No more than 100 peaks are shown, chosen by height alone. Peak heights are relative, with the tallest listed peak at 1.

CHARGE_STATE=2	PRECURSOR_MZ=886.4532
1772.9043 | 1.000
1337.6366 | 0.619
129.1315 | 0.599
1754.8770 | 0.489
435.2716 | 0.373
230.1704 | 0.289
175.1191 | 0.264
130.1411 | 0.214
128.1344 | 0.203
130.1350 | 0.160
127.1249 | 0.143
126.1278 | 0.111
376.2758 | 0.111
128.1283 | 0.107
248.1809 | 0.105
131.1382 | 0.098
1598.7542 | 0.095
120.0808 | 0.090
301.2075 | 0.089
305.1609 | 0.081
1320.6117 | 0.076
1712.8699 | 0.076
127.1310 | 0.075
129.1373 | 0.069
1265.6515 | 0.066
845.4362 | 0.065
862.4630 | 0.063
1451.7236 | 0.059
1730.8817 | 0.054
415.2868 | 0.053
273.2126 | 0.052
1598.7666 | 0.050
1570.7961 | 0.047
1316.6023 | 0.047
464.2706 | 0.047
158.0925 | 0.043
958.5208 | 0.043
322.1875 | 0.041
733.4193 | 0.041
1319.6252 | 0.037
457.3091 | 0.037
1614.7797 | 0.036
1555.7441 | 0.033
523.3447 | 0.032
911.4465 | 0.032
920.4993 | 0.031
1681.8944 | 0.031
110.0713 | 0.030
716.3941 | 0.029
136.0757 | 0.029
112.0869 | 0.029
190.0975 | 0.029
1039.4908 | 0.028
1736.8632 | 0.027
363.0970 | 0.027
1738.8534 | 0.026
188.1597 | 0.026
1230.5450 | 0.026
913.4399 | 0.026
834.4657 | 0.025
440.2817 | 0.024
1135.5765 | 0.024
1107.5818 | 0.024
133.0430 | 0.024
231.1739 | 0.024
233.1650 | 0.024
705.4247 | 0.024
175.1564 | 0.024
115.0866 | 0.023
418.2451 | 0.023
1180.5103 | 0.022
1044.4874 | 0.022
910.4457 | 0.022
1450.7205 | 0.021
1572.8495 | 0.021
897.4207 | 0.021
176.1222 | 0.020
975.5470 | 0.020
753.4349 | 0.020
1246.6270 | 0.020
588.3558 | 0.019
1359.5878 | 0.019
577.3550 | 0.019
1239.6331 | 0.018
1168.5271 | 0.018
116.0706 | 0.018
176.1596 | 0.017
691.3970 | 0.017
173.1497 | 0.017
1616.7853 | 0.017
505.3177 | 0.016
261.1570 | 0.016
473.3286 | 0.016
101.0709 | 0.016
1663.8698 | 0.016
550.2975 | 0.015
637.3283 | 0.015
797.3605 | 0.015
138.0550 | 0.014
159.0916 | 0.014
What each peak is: 112.0869 -> imm R-17, 120.0808 -> imm F, 126.1278 -> reporter ion, 127.1249 -> reporter ion, 127.1310 -> reporter ion, 128.1283 -> reporter ion, 128.1344 -> reporter ion, 129.1315 -> reporter ion, 129.1373 -> reporter ion, 130.1350 -> reporter ion, 130.1411 -> reporter ion, 131.1382 -> reporter ion, 133.0430 -> imm C(cam), 158.0925 -> y1-17, 175.1191 -> y1, 176.1222 -> y1+i, 230.1704 -> intact tag, 231.1739 -> intact tag+i, 273.2126 -> a1, 301.2075 -> b1, 305.1609 -> y2-17, 322.1875 -> y2, 363.0970 -> int. C(cam)SD, 418.2451 -> y3-17, 435.2716 -> y3, 440.2817 -> b2-17, 457.3091 -> b2, 550.2975 -> y4, 637.3283 -> y5, 705.4247 -> a4, 716.3941 -> b4-17, 733.4193 -> b4, 797.3605 -> y6, 834.4657 -> a5, 845.4362 -> b5-17, 862.4630 -> b5, 910.4457 -> y7, 958.5208 -> b6-17, 975.5470 -> b6, 1039.4908 -> y8, 1107.5818 -> a7, 1135.5765 -> b7, 1168.5271 -> y9, 1319.6252 -> b9-18, 1320.6117 -> b9-17, 1337.6366 -> b9, 1450.7205 -> b10
Best candidate: (tmt)-ARFEELC(cam)SDLFR (confidence 99%)
Elemental formula: C75[13C]4H123N20[15N]O23S; Calculated mass: 1770.8926 Da; Precursor mass error: -0.4 ppm; Explained intensity: 59%; Backbone bonds with an ion: 11 of 11; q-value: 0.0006; Observed mass: 1770.892 Da

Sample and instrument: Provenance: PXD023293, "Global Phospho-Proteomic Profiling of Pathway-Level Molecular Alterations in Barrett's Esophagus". Biological source: Homo sapiens. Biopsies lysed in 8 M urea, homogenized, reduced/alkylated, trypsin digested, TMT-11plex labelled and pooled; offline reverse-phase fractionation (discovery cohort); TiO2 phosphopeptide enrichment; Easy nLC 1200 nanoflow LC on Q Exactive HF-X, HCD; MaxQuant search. Experimental condition: material: esophageal biopsy; multiplexed: Barrett's esophagus, paired adjacent normal and non-Barrett's control biopsies. Digestion of the proteins employed trypsin. The data come from Q Exactive HF-X. Fragments with a clear isotope pattern were recalculated as singly charged ions.